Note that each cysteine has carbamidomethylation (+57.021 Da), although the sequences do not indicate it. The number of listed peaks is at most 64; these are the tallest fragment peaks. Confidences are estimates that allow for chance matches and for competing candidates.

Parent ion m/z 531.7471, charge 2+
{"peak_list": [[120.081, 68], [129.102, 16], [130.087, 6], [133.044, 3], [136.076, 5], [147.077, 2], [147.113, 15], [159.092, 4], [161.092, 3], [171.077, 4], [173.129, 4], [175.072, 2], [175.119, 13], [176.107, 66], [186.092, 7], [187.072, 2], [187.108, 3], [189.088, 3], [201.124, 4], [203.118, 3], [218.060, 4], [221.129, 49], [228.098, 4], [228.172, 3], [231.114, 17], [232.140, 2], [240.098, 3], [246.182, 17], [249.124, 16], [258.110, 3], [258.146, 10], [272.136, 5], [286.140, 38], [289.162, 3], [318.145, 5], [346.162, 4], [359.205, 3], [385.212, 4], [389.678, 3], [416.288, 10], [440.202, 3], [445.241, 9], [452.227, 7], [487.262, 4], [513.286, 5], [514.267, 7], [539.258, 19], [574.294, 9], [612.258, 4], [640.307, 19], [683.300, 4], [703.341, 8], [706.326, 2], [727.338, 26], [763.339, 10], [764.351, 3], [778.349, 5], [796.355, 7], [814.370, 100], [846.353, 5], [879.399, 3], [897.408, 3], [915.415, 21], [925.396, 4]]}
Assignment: FTSSTSYNR [high]
PTMs: none; Calculated mass: 1061.4778 Da; Error: +1.7 ppm; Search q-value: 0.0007; Protein's organism: Homo sapiens; Precursor neutral mass: 1061.480 Da; Termini: one end was not made by the enzyme
Peak labels:
- 120.081: imm(F)
- 136.076: imm(Y)
- 147.077: SS-CO internal
- 161.092: TS-CO internal
- 171.077: TS-H2O internal
- 175.072: SS internal
- 175.119: y1
- 189.088: TS internal
- 221.129: a2
- 231.114: b2-H2O
- 249.124: b2
- 272.136: y2-NH3
- 289.162: y2
- 318.145: b3-H2O
- 452.227: y3
- 539.258: y4
- 640.307: y5
- 727.338: y6
- 796.355: y7-H2O
- 814.370: y7
- 897.408: y8-H2O
- 915.415: y8

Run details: The sample derives from Homo sapiens. Serum proteomes were profiled longitudinally in mother-infant dyads with HLA-conferred type 1 diabetes susceptibility, where infants were weaned to extensively hydrolyzed or regular infant formula. Maternal samples were taken in pregnancy, at delivery and postpartum, and infant samples from cord blood onward, to study feeding effects, dyad correlations and perinatal and age-related changes. The sample: material: serum; clinical group: HLA-conferred type 1 diabetes risk; time: time of delivery. Protease for the digest: trypsin. Setup: Q Exactive HF, HCD.